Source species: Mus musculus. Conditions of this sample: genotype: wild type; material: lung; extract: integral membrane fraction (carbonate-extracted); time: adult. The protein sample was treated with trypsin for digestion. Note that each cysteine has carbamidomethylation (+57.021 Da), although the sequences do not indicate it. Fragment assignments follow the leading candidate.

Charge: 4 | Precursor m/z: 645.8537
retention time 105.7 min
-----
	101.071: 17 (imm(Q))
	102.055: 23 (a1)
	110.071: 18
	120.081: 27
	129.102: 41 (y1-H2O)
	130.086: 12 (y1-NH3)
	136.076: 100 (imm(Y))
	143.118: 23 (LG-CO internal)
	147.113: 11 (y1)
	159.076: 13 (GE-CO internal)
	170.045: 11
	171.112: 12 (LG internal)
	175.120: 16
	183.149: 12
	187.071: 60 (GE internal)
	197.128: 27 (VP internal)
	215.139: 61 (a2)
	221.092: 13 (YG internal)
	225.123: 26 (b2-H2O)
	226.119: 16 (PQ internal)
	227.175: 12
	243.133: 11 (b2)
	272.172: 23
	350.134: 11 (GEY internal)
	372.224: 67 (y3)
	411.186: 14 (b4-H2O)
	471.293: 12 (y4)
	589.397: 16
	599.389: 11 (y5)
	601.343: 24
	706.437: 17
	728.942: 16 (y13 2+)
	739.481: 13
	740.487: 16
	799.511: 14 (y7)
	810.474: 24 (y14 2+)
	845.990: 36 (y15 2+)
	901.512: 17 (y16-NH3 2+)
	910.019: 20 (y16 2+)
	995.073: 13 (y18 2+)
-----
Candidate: ELGEYGLQAYTEVKTVTVKVPQK (near certain, 99%)
Molecular formula: C117H190N28O37 | Theoretical neutral mass: 2579.3847 Da | Precursor error: +0.4 ppm | Intensity explained: 78% | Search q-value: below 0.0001 | Precursor neutral mass: 2579.386 Da | Order not shown by the fragments: E1-L2, G3-Y5, G6-L7, T11-V16, T17-V18, P21-Q22